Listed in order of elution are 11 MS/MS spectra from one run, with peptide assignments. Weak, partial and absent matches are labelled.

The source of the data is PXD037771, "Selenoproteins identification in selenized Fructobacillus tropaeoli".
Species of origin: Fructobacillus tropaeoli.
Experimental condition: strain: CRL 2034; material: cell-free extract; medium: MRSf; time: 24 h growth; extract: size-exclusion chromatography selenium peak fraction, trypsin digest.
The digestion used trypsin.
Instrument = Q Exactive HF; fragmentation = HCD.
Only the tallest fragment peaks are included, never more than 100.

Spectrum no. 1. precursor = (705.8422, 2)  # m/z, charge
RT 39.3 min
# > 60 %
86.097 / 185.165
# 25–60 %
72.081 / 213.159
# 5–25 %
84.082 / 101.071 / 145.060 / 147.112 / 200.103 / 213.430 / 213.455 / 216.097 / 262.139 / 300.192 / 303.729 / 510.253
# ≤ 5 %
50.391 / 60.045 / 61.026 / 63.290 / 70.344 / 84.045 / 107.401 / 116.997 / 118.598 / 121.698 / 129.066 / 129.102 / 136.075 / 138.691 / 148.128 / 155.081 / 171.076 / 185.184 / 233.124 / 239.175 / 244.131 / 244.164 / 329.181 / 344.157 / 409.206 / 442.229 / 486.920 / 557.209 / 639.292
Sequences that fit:
1) LVSGAQSEETFDK: 99%
Monoisotopic mass: 1409.6674 Da | Precursor neutral mass: 1409.670 Da | Peptide ends: one end was not made by the enzyme
Peak identities:
m/z 60.045: imm. S
m/z 72.081: imm. V
m/z 84.045: imm. E-H2O
m/z 84.082: imm. K-NH3
m/z 86.097: imm. L/I
m/z 101.071: imm. Q
m/z 129.066: internal GA
m/z 129.102: y1-H2O+
m/z 145.060: internal SG
m/z 147.112: y1+
m/z 185.165: a2+
m/z 200.103: internal AQ
m/z 213.159: b2+
m/z 216.097: internal QS
m/z 244.131: y2-H2O+
m/z 262.139: y2+
m/z 300.192: b3+
m/z 344.157: internal SGAQ
m/z 409.206: y3+
m/z 510.253: y4+
m/z 639.292: y5+

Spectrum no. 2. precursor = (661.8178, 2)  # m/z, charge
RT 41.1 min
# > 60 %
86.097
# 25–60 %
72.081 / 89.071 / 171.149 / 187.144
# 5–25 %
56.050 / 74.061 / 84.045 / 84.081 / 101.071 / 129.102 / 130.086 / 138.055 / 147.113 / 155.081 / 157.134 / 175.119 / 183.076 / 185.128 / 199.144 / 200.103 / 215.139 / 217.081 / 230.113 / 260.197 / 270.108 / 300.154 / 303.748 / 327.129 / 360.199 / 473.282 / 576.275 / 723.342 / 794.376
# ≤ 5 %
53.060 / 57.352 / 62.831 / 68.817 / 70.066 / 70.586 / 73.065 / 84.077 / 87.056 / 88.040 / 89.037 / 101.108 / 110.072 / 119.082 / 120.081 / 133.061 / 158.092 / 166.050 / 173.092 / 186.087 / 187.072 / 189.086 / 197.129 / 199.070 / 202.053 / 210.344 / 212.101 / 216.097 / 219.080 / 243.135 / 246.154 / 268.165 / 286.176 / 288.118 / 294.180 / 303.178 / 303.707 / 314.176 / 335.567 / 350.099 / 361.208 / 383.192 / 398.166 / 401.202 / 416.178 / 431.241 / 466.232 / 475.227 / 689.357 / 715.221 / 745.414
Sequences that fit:
1) IADTQAFTDNAR: 99%
Monoisotopic mass: 1321.6262 Da | Precursor neutral mass: 1321.621 Da | Peptide ends: one end was not made by the enzyme
Peak identities:
m/z 74.061: imm. T
m/z 84.045: imm. Q-NH3
m/z 86.097: imm. L/I
m/z 87.056: imm. N
m/z 88.040: imm. D
m/z 101.071: imm. Q
m/z 120.081: imm. F
m/z 157.134: a2+
m/z 158.092: y1-NH3+
m/z 175.119: y1+
m/z 185.128: b2+
m/z 246.154: y2+
m/z 270.108: internal ADT-H2O
m/z 288.118: internal ADT
m/z 300.154: b3+
m/z 360.199: y3+
m/z 383.192: b4-H2O+
m/z 401.202: b4+
m/z 416.178: internal ADTQ
m/z 475.227: y4+
m/z 576.275: y5+
m/z 723.342: y6+
m/z 794.376: y7+

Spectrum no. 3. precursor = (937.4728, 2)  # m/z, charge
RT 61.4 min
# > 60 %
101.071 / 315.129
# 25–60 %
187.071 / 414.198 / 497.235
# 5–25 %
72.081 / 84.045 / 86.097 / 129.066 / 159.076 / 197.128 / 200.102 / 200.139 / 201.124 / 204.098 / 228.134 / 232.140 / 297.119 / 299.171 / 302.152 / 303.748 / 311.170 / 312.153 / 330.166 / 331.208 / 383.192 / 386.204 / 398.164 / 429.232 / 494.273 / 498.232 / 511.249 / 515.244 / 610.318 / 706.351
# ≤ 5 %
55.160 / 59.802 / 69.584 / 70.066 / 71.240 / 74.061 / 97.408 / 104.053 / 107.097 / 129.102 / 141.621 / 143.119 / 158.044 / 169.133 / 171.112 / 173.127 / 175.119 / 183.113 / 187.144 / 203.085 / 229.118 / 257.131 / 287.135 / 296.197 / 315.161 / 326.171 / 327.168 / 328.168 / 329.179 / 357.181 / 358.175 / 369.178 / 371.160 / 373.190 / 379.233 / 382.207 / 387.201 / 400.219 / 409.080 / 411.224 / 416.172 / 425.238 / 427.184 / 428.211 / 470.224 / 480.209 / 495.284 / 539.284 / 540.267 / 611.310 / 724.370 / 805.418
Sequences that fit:
1) DAQVTIDPVEVPDYVGR as its M+1 isotope: 99%
Monoisotopic mass: 1871.9265 Da | Precursor neutral mass: 1872.931 Da (M+1 peak)
Peak identities:
m/z 70.066: imm. P
m/z 72.081: imm. V
m/z 74.061: imm. T
m/z 84.045: imm. E-H2O
m/z 86.097: imm. L/I
m/z 101.071: imm. Q
m/z 159.076: a2+
m/z 169.133: internal PV-CO
m/z 173.127: internal VT-CO
m/z 175.119: y1+
m/z 183.113: internal VT-H2O
m/z 187.071: b2+
m/z 197.128: internal PV
m/z 200.102: internal AQ
m/z 200.139: internal QV-CO
m/z 201.124: internal VT
m/z 228.134: internal QV
m/z 229.118: internal ID
m/z 232.140: y2+
m/z 287.135: a3+
m/z 297.119: b3-H2O+
m/z 299.171: internal AQV
m/z 311.170: internal QVT-H2O
m/z 312.153: internal DPV
m/z 315.129: b3+
m/z 326.171: internal IDP
m/z 329.179: internal QVT
m/z 330.166: internal TID
m/z 331.208: y3+
m/z 386.204: a4+
m/z 400.219: internal AQVT
m/z 414.198: b4+
m/z 425.238: internal IDPV
m/z 429.232: internal VTID
m/z 494.273: y4+
m/z 497.235: b5-H2O+
m/z 515.244: b5+
m/z 610.318: b6-H2O+
m/z 706.351: y6+
m/z 805.418: y7+

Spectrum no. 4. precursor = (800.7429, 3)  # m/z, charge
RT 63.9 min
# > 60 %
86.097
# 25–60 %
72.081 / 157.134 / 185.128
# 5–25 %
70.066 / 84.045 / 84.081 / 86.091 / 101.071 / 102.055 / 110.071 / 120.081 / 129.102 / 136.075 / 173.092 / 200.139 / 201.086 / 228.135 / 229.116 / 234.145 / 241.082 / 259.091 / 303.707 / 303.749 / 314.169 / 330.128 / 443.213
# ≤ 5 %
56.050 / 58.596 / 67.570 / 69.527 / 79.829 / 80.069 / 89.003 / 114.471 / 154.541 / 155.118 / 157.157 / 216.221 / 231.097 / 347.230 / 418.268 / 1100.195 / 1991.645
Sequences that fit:
1) LAEEVTAFVHGQAAVEEAEALSK as its M+1 isotope: 90%
Monoisotopic mass: 2398.2016 Da | Precursor neutral mass: 2399.207 Da (M+1 peak)
Peak identities:
m/z 72.081: imm. V
m/z 84.045: imm. E-H2O
m/z 84.081: imm. K-NH3
m/z 86.097: imm. L/I
m/z 101.071: imm. Q
m/z 102.055: imm. E
m/z 110.071: imm. H
m/z 120.081: imm. F
m/z 129.102: y1-H2O+
m/z 157.134: a2+
m/z 173.092: internal TA
m/z 185.128: b2+
m/z 201.086: internal AE
m/z 229.116: internal EV
m/z 231.097: internal EE-CO
m/z 234.145: y2+
m/z 241.082: internal EE-H2O
m/z 259.091: internal EE
m/z 314.169: b3+
m/z 330.128: internal AEE
m/z 347.230: y3+
m/z 418.268: y4+
m/z 443.213: b4+

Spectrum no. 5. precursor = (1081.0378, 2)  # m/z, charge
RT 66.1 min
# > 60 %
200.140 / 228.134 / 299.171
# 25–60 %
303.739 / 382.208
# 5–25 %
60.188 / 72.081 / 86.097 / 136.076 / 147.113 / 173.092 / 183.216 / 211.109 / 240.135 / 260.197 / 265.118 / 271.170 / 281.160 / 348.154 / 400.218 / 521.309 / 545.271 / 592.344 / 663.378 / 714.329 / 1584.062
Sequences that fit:
1) NLATYTAADSFDQVAAGGFIK as its M+1 isotope: 90%
Monoisotopic mass: 2159.0535 Da | Precursor neutral mass: 2160.061 Da (M+1 peak)
Peak identities:
m/z 72.081: imm. V
m/z 86.097: imm. L/I
m/z 136.076: imm. Y
m/z 147.113: y1+
m/z 173.092: internal AT
m/z 200.140: a2+
m/z 211.109: b2-NH3+
m/z 228.134: b2+
m/z 260.197: y2+
m/z 265.118: internal TY
m/z 281.160: b3-H2O+
m/z 299.171: b3+
m/z 382.208: b4-H2O+
m/z 400.218: b4+
m/z 521.309: y5+
m/z 545.271: b5-H2O+
m/z 592.344: y6+
m/z 663.378: y7+

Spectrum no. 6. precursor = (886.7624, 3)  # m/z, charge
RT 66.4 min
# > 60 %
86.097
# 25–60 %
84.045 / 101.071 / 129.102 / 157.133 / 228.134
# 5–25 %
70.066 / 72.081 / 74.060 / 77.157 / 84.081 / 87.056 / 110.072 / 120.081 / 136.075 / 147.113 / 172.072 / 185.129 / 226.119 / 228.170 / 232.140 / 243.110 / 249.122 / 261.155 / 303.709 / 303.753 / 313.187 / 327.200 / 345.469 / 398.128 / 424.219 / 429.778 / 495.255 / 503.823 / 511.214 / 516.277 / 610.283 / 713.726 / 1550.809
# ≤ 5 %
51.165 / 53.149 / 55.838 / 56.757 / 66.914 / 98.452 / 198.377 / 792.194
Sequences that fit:
1) ALQNGDIDLNSFQHYAFLDAYNK as its M+1 isotope: 85%
Monoisotopic mass: 2656.2558 Da | Precursor neutral mass: 2657.265 Da (M+1 peak)
Peak identities:
m/z 74.060: y1++
m/z 84.045: imm. Q-NH3
m/z 84.081: imm. K-NH3
m/z 86.097: imm. L/I
m/z 87.056: imm. N
m/z 101.071: imm. Q
m/z 110.072: imm. H
m/z 120.081: imm. F
m/z 129.102: y1-H2O+
m/z 136.075: imm. Y
m/z 147.113: y1+
m/z 157.133: a2+
m/z 185.129: b2+
m/z 261.155: y2+
m/z 313.187: b3+
m/z 424.219: y3+
m/z 495.255: y4+
m/z 610.283: y5+

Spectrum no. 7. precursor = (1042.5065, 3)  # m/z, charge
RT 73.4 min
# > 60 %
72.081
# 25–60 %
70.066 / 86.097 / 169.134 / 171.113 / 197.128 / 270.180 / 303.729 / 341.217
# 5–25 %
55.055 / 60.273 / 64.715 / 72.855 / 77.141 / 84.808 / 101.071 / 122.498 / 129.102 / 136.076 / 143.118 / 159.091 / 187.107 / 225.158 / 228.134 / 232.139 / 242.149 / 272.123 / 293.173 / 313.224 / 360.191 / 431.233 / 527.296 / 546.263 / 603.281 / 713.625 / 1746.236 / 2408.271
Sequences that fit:
1) GIVAWGDDPSLQNLGVDVPVYYYGDQAGR as its M+1 isotope: 90%
Monoisotopic mass: 3123.4938 Da | Precursor neutral mass: 3124.498 Da (M+1 peak)
Peak identities:
m/z 70.066: imm. P
m/z 72.081: imm. V
m/z 86.097: imm. L/I
m/z 101.071: imm. Q
m/z 136.076: imm. Y
m/z 143.118: a2+
m/z 159.091: imm. W
m/z 169.134: internal VP-CO
m/z 171.113: b2+
m/z 197.128: internal VP
m/z 228.134: internal NL
m/z 232.139: y2+
m/z 242.149: internal LQ
m/z 270.180: b3+
m/z 272.123: internal GVD
m/z 313.224: a4+
m/z 341.217: b4+
m/z 360.191: internal PVY
m/z 431.233: y4+
m/z 527.296: b5+
m/z 546.263: y5+
m/z 603.281: y6+

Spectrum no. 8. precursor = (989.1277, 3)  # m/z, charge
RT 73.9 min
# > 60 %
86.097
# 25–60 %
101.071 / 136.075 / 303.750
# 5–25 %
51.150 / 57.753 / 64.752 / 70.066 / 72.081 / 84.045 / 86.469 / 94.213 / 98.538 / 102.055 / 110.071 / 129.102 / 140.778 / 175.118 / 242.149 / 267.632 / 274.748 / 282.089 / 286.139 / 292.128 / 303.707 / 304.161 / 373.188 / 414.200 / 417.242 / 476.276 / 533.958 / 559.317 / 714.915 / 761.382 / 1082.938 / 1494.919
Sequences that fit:
1) GDLQMLGATTFDEYQQYIESDAALER as its M+1 isotope: 90%
Monoisotopic mass: 2963.3495 Da | Precursor neutral mass: 2964.361 Da (M+1 peak)
Peak identities:
m/z 84.045: imm. E-H2O
m/z 86.097: imm. L/I
m/z 101.071: imm. Q
m/z 102.055: imm. E
m/z 136.075: imm. Y
m/z 175.118: y1+
m/z 242.149: internal LGA
m/z 286.139: b3+
m/z 304.161: y2+
m/z 373.188: internal LQM
m/z 414.200: b4+
m/z 417.242: y3+
m/z 559.317: y5+
m/z 761.382: y7+

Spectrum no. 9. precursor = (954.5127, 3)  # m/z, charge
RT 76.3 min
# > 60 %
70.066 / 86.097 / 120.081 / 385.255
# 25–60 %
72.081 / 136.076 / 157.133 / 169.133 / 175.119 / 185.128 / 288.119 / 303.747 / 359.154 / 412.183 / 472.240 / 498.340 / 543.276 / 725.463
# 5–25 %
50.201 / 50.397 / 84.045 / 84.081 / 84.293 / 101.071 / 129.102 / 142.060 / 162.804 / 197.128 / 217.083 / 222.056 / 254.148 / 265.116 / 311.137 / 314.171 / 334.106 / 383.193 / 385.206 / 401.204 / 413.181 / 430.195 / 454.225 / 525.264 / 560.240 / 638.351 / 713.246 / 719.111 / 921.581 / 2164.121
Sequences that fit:
1) AISEAAIEAIEGGQTSFYTPVGGILPLR as its M+1 isotope: 90%
Monoisotopic mass: 2859.5018 Da | Precursor neutral mass: 2860.516 Da (M+1 peak)
Peak identities:
m/z 70.066: imm. P
m/z 72.081: imm. V
m/z 84.045: imm. E-H2O
m/z 86.097: imm. L/I
m/z 101.071: imm. Q
m/z 120.081: imm. F
m/z 136.076: imm. Y
m/z 157.133: a2+
m/z 169.133: internal PV-CO
m/z 175.119: y1+
m/z 185.128: b2+
m/z 197.128: internal PV
m/z 217.083: internal SE
m/z 254.148: b3-H2O+
m/z 265.116: internal YT
m/z 288.119: internal SEA
m/z 311.137: internal FY
m/z 314.171: internal AIE
m/z 359.154: internal SEAA
m/z 383.193: b4-H2O+
m/z 385.206: internal EAAI
m/z 385.255: y3+
m/z 401.204: b4+
m/z 412.183: internal FYT
m/z 454.225: b5-H2O+
m/z 472.240: b5+
m/z 498.340: y4+
m/z 525.264: b6-H2O+
m/z 543.276: b6+
m/z 638.351: b7-H2O+
m/z 725.463: y7+
m/z 921.581: y9+

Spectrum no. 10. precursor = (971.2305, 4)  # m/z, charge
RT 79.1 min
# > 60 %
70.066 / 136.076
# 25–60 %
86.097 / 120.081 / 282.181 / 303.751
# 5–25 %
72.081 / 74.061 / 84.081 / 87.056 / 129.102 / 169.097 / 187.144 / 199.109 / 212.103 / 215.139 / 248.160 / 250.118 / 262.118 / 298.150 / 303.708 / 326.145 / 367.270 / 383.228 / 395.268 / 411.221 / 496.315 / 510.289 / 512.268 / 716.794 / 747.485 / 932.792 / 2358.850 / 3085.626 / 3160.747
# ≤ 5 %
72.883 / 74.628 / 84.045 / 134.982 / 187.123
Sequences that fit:
1) LTPALIDETMAETTEDVHAILFNYPNNPTGVTYTK as its M+2 isotope: 40%
2) LTPALIDETMAETTEDVHAILFN[+0.9840]YPNNPTGVTYTK as its M+1 isotope: 10%
3) LTPALIDETMAETTEDVHAILFNYPN[+0.9840]NPTGVTYTK as its M+1 isotope: 5%
The 1 Da shift has two readings: isotope or deamidation.
Precursor neutral mass: 3880.893 Da (M+2 peak)
Peak identities (best match):
m/z 70.066: imm. P
m/z 72.081: imm. V
m/z 74.061: y1++
m/z 84.045: imm. E-H2O
m/z 84.081: imm. K-NH3
m/z 86.097: imm. L/I
m/z 87.056: imm. N
m/z 120.081: imm. F
m/z 129.102: y1-H2O+
m/z 136.076: imm. Y
m/z 169.097: internal PA
m/z 187.144: a2+
m/z 199.109: internal TP
m/z 212.103: internal PN
m/z 215.139: b2+
m/z 248.160: y2+
m/z 262.118: internal FN
m/z 282.181: internal PAL
m/z 326.145: internal PNN
m/z 383.228: b4+
m/z 411.221: y3+
m/z 496.315: b5+
m/z 510.289: internal PALID
m/z 512.268: y4+

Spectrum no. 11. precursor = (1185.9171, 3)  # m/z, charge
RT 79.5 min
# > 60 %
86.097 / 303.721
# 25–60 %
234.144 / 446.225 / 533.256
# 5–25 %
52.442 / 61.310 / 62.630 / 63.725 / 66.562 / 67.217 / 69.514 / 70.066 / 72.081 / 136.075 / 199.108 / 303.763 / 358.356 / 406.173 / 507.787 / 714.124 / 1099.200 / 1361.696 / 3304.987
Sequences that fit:
1) IENWDDFQAAEGQLILDSYTTPLSLTVSPDSK as its M+2 isotope: 60%
Precursor neutral mass: 3554.729 Da (M+2 peak)
Peak identities:
m/z 70.066: imm. P
m/z 72.081: imm. V
m/z 86.097: imm. L/I
m/z 136.075: imm. Y
m/z 199.108: internal TP
m/z 234.144: y2+
m/z 446.225: y4+
m/z 533.256: y5+